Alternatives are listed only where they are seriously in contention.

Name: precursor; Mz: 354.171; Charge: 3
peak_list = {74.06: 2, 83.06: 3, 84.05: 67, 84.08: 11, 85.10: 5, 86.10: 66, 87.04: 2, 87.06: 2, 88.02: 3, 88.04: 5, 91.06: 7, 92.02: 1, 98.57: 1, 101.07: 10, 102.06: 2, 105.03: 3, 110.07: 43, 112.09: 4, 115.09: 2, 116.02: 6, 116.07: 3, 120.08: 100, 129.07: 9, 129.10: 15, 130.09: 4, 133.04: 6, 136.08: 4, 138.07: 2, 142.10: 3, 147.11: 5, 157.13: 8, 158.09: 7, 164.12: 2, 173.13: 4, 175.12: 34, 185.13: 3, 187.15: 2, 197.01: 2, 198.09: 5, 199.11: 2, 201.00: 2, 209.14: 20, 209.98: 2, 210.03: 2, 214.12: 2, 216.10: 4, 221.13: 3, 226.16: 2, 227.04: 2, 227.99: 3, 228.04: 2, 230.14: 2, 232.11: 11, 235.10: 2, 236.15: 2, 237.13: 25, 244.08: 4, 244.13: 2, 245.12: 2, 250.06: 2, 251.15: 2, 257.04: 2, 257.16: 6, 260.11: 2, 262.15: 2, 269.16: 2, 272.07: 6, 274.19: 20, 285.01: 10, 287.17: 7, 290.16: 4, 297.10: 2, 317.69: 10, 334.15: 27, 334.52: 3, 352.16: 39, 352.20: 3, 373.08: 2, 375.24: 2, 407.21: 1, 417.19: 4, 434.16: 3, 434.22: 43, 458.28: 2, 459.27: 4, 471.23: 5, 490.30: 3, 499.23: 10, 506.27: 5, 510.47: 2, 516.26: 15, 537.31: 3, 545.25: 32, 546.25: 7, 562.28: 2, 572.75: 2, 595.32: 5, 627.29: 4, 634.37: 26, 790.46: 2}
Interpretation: HVDFQC(+57.02)VR
Estimated confidence: 99%
Cleavages seen: 6 of 7
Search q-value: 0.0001
Organism: Mus musculus
Measured neutral mass: 1059.491 Da
Interpreted peaks: 120.08 -> imm. F, 84.05 -> imm. Q-NH3, 434.22 -> y3, 110.07 -> imm. H, 352.16 -> b3, 175.12 -> y1, 545.25 -> y4-NH3, 334.15 -> b3-H2O, 237.13 -> b2, 209.14 -> a2, 274.19 -> y2, 232.11 -> internal C(+57.02)V-CO, 499.23 -> b4, 101.07 -> imm. Q, 158.09 -> y1-NH3, 133.04 -> imm. C(cam), 257.16 -> y2-NH3, 471.23 -> a4, 88.04 -> imm. D, 112.09 -> imm. R-NH3, 417.19 -> y3-NH3, 627.29 -> b5, 260.11 -> internal C(+57.02)V, 562.28 -> y4

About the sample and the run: The sample was sourced from Mus musculus. The study seeks factors that silence germline genes in mouse embryonic stem cells, using a genome-wide CRISPR knockout screen with a Dazl-GFP reporter. For proteomics, endogenous USP7 was immunoprecipitated from wild-type and Usp7-knockout embryonic stem cells in three independent experiments. The knockout cells serve as the negative control for identifying USP7 interactors. Lysis in Tris/NaCl/Triton buffer with sonication; anti-USP7 immunoprecipitation on Protein A/G magnetic beads; SDS elution; trypsin digestion; nanoLC-MS/MS on EASY-nLC 1000 coupled to a Q Exactive Plus. Recorded for this sample: material: embryonic stem cells; genotype: Usp7 knockout; treatment: anti-USP7 immunoprecipitation; extract: USP7 immunoprecipitate. Digestion enzyme: trypsin. Data were collected on Q Exactive Plus.